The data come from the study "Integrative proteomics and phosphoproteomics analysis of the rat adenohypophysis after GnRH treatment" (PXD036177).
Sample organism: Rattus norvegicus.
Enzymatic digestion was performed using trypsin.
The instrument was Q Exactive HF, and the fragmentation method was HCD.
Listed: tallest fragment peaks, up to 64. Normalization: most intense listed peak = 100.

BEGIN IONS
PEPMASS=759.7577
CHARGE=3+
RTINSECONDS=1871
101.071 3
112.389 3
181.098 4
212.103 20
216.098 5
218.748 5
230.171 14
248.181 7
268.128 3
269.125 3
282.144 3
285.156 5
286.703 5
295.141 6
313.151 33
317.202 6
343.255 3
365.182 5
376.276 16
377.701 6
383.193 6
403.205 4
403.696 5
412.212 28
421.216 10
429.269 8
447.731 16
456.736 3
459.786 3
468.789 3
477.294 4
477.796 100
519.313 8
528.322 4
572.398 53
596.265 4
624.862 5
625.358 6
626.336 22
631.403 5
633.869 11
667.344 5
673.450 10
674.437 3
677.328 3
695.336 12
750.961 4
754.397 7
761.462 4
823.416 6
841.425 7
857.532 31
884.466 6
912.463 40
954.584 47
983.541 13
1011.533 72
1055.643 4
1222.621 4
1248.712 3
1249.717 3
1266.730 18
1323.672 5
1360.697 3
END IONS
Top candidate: (tmt)-SPPDQSAVPNTPPSTPVK(tmt) [0.99]
PTMs: a TMT 6/10/11-plex tag on the N-terminus and a TMT 6/10/11-plex tag on K18; Monoisotopic mass: 2276.2418 Da; Explained intensity: 79%; Cleavages seen: 12 of 17; Protein: Alpha-adducin (Add1, Q63028); Residues: 600-617; Protein's organism: Rattus norvegicus; Measured neutral mass: 2276.251 Da
Fragment assignments: 101.071 -> immonium Q, 212.103 -> internal-PN, 216.098 -> internal-QS, 230.171 -> intact tag, 282.144 -> internal-PPS, 286.703 -> y3++, 295.141 -> internal-PNT-H2O, 313.151 -> internal-PNT, 317.202 -> b1, 376.276 -> y1, 383.193 -> internal-TPPS, 429.269 -> y6++, 468.789 -> y7-H2O++, 477.796 -> y7++, 519.313 -> y8-H2O++, 528.322 -> y8++, 572.398 -> y3, 596.265 -> internal-PPDQSA, 624.862 -> y10-H2O++, 625.358 -> y10-NH3++, 626.336 -> b4, 633.869 -> y10++, 673.450 -> y4, 754.397 -> b5, 823.416 -> b6-H2O, 841.425 -> b6, 857.532 -> y6, 884.466 -> a7, 912.463 -> b7, 954.584 -> y7, 983.541 -> a8, 1011.533 -> b8, 1222.621 -> b10, 1248.712 -> y10-H2O, 1249.717 -> y10-H2O M+1, 1266.730 -> y10, 1323.672 -> b11